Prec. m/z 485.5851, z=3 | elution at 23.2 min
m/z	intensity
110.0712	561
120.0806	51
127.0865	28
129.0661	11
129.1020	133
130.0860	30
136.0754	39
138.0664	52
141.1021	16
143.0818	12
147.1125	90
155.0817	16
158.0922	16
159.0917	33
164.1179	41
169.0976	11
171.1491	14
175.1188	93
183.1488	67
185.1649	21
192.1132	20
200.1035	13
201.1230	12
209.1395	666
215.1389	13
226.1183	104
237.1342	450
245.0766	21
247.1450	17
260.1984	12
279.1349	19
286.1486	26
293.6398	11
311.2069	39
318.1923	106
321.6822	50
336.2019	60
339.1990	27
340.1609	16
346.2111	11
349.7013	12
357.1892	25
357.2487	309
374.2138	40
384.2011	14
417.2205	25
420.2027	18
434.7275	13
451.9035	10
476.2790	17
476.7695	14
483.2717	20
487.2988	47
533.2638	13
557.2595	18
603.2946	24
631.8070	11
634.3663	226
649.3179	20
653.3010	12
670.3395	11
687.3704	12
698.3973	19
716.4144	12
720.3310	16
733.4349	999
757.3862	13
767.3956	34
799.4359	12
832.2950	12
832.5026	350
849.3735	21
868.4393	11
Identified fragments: 175.1188 is y1, 420.2027 is y4, 557.2595 is y5, 279.1349 is y5^2, 670.3395 is y6, 767.3956 is y7, 384.2011 is y7^2, 868.4393 is y8, 434.7275 is y8^2, 451.9035 is y12^3, 158.0922 is y1-NH3, 631.8070 is b12-H2O^2, 110.0712 is Imm-H
Match: TKDELTPLHCAAR
Confidence in the match: 55%
Observed mass: 1453.733 Da

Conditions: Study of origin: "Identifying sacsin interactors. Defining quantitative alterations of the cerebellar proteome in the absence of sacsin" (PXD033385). Species in the dataset: Homo sapiens and Mus musculus. Recorded for this sample: strain: C57BL/6; material: cerebellum; genotype: wild type; extract: whole tissue lysate (8 M urea); method: Orbitrap Exploris 480. The protease here was trypsin. Fragmentation by HCD.